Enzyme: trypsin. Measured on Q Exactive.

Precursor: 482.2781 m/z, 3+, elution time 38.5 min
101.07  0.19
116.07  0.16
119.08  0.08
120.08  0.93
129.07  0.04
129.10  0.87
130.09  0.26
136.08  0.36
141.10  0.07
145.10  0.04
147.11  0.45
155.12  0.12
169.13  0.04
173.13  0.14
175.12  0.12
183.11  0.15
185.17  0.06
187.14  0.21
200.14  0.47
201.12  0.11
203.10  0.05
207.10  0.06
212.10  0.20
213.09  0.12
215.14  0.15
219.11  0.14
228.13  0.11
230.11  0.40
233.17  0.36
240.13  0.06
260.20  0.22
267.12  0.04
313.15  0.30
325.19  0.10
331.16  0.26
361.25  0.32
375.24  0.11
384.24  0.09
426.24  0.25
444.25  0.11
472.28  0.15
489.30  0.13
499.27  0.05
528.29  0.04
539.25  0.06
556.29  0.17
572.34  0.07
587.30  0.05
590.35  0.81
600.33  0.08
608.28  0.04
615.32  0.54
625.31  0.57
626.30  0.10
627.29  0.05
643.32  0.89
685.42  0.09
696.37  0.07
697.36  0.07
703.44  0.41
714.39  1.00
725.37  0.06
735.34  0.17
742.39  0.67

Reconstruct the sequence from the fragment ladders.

The neutral mass is 1443.812 Da for the 3+ precursor at m/z 482.2781.

The y-ion series, read from the C-terminus, with a start of 19.018 (water plus a proton):
y1 147.11: +128.09 = K
y2 260.20: +113.09 = L/I
y3 361.25: +101.05 = T
y4 489.30: +128.05 = Q
y5 590.35: +101.05 = T
y6 703.44: +113.09 = L/I
Step from the last y ion to MH+: 741.38 = a gap, not read here

b ions in order from the N-terminus, measured from a proton (1.007):
b2 228.13: +227.12 = possibly A + R, or L/I + N, or Q + V (order not shown)
b3 384.24: +156.11 = R
b4 499.27: +115.03 = D
b5 556.29: +57.02 = G
b6 643.32: +87.03 = S
b7 742.39: +99.07 = V

Reading, N- to C-terminus: (227.12 Da)RDGSVLTQTLK (unresolved stretches are given as masses). Leu and Ile weigh the same, so both are written L.

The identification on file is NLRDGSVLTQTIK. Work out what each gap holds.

227.12 = NL (calculated 227.127)
Total: 1443.805 Da calculated, 1443.812 Da from the precursor.

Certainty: very high, 99%
Fragment assignments: 714.39: a7 | 643.32: b6 | 129.10: y1-H2O | 590.35: y5 | 742.39: b7 | 625.31: b6-H2O | 615.32: a6 | 200.14: a2 | 147.11: y1 | 703.44: y6 | 230.11: int(TQ) | 361.25: y3 | 313.15: b6-H2O 2+ | 331.16: int(TQT) | 130.09: y1-NH3 | 260.20: y2 | 187.14: int(LT-CO) | 212.10: int(TQ-H2O) | 101.07: Imm-Q | 556.29: b5 | 215.14: int(LT) | 472.28: y4-NH3 | 489.30: y4 | 444.25: int(LTQT) | 228.13: b2 | 626.30: b6-NH3 | 384.24: b3 | 685.42: y6-H2O | 600.33: y11-H2O 2+ | 572.34: y5-H2O | 539.25: b5-NH3 | 725.37: b7-NH3 | 499.27: b4 | 528.29: a5